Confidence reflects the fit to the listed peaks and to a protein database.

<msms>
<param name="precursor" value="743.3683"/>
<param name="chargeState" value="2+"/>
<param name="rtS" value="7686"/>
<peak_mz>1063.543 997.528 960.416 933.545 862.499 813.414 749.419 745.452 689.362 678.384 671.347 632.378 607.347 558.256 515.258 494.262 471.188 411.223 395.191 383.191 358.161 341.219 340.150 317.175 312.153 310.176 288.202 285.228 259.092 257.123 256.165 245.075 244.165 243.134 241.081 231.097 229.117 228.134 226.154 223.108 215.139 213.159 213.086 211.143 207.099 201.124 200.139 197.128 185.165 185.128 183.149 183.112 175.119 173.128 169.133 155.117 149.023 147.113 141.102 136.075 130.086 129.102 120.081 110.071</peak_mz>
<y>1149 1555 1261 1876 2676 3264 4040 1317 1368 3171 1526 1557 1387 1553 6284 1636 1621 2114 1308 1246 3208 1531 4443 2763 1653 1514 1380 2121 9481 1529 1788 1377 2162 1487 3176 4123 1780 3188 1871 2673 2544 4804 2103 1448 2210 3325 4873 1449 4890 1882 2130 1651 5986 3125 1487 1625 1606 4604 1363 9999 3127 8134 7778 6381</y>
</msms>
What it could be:
* EEVMALAALM[+15.9949]TYK [99%]
PTMs: oxidation on M10
Explained intensity: 44%
Bond coverage: 9 of 12
From protein: Glutamate dehydrogenase (G4LYZ1)
Position in protein: 134-146
Precursor neutral mass: 1484.722 Da
Residues the ladder does not order: A5-L6
Peak annotations: 129.102 y1-H2O; 130.086 y1-NH3; 136.075 imm Y; 147.113 y1; 231.097 a2; 241.081 b2-H2O; 256.165 ALA internal; 259.092 b2; 310.176 y2; 340.150 b3-H2O; 358.161 b3; 411.223 y3; 471.188 b4-H2O; 494.262 y4-CH4SO; 558.256 y4; 607.347 y5-CH4SO; 671.347 y5; 678.384 y6-CH4SO; 749.419 y7-CH4SO; 813.414 y7; 862.499 y8-CH4SO; 933.545 y9-CH4SO; 997.528 y9

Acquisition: The sample was taken from Schistosoma mansoni. The sample: material: male posterior third (back end); time: adult, 45 days after mouse infection; sex: male. Enzymatic digestion was performed using trypsin.